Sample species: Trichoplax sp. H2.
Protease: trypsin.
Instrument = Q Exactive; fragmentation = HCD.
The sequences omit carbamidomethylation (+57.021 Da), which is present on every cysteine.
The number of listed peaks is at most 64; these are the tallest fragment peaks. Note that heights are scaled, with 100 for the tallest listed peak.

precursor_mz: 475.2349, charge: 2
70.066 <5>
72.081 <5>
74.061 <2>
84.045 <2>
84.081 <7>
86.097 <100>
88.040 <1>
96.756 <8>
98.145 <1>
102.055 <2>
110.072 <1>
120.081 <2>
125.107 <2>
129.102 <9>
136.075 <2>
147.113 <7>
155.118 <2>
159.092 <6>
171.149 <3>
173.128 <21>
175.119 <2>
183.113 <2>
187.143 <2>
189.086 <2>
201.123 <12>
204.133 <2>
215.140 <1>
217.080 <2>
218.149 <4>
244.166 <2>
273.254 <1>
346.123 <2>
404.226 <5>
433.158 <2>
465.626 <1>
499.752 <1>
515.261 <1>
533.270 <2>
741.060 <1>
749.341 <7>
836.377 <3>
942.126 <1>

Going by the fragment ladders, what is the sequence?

The precursor ion (m/z 475.2349, charge 2+) has a neutral mass of 948.455 Da.

y ions read from the C-terminal end; the starting point is water plus a proton (19.018):
y1 147.113: +128.095 = K
y2 218.149: +71.036 = A
y3 404.226: +186.077 = W
y4 533.270: +129.044 = E
y6 749.341: +216.071 = a gap, perhaps D + T, or E + S
y7 836.377: +87.036 = S
Going from the last y ion to the whole peptide (MH+): 113.09 = L/I

What the steps support is LS<gap 216.071>EWAK; they leave the rest open. L = Leu or Ile.

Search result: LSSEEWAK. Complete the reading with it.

Gap 216.071 -> SE (216.075)
Whole peptide: calculated 948.455 Da, measured 948.455.

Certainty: 0.99
Interpreted peaks: y1 at 147.11 | y2 at 218.15 | y3 at 404.23 | y4 at 533.27 | y6 at 749.34 | y7 at 836.38 | b2 at 201.12 | y1-18 at 129.10 | y4-18 at 515.26 | b2-18 at 183.11 | a2 at 173.13 | SE-28 internal at 189.09 | SE internal at 217.08 | SEE internal at 346.12 | SSEE internal at 433.16 | immonium E-18 at 84.05 | immonium K-17 at 84.08 | immonium L/I at 86.10 | immonium E at 102.06 | immonium W at 159.09